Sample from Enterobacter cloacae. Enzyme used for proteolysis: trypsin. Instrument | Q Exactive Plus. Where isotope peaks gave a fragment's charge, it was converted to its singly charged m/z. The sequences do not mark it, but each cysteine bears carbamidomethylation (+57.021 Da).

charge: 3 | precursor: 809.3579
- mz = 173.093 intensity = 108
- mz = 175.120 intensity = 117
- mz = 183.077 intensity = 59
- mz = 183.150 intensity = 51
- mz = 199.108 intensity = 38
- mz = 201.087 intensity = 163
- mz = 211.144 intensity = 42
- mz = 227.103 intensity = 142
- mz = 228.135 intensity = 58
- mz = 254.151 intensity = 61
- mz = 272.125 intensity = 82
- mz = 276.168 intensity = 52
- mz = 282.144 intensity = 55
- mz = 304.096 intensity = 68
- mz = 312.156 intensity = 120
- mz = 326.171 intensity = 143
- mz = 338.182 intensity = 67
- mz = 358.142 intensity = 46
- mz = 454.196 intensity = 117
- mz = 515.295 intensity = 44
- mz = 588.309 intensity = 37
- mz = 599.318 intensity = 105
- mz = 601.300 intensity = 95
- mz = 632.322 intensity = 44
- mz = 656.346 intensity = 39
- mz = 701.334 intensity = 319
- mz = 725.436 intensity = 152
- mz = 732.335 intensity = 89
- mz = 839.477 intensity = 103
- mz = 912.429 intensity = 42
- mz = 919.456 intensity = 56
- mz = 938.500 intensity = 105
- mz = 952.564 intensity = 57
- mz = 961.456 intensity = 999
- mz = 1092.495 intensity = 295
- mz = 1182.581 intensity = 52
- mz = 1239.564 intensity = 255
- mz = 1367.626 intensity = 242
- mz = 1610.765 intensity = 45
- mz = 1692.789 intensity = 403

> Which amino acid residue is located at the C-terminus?
R, arginine.

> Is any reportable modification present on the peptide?
None.

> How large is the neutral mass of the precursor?
Subtract 1.00728 from the m/z and multiply the result by 3: 2425.052 Da.

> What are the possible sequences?
#1 EAVDGMMPEVQFMPYPHEYR - confident, 99%

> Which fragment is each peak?
mz,ion
173.093,a2
175.120,y1
183.077,b2-18
199.108,int PE-28
201.087,b2
227.103,int PE
228.135,int VQ
272.125,int VDG
282.144,b3-18
304.096,int DGM
326.171,int PEV
338.182,y2
358.142,int MPE
454.196,b5-18
601.300,int PEVQF
701.334,y5
961.456,y7
1092.495,y8
1239.564,y9
1367.626,y10
1692.789,y13

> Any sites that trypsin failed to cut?
It has none.

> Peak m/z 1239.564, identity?
What appears at m/z 1239.564 is y9, namely the last 9 residues (FMPYPHEYR), charge 1+.

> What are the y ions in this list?
y1, y2, y5, y7, y8, y9, y10 and y13.